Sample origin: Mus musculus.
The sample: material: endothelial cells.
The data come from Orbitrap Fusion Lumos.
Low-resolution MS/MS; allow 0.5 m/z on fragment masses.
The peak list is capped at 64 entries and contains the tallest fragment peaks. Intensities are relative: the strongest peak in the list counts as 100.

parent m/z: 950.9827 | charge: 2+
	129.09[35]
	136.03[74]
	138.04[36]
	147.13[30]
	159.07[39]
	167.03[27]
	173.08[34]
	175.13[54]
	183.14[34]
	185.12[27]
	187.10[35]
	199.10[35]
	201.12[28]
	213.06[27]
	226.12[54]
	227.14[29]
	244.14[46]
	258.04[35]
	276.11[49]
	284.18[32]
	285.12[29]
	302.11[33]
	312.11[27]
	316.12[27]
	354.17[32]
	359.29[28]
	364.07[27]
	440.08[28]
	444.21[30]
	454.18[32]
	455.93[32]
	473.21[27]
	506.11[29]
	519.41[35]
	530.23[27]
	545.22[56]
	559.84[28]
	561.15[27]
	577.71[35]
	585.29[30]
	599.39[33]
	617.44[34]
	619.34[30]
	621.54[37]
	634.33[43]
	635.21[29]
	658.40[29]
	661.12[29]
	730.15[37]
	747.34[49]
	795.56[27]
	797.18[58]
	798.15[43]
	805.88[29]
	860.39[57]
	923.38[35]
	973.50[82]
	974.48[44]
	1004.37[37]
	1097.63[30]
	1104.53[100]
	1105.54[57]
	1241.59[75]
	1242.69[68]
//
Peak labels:
  175.13 y_1
  276.11 y_2
  506.11 y_4
  634.33 y_5
  747.34 y_6
  860.39 y_7
  973.50 y_8
  1104.53 y_9
  1241.59 y_10
  621.54 y_10^2
  795.56 y_13^2
  199.10 b_2
  312.11 b_3
  797.18 b_7
  284.18 a_3
  974.48 y_8 M+1
  1105.54 y_9 M+1
  1242.69 y_10 M+1
Rank 1: [-17.0265]-QSISNFHMLLLQTETR
Chance of being right: 99%
Other contenders: none in contention
Modifications: cyclisation to pyroglutamate on the N-terminus | Bond coverage: 11 of 15 | Protein: Formin-binding protein 4 (Fnbp4, Q6ZQ03) | Observed mass: 1899.951 Da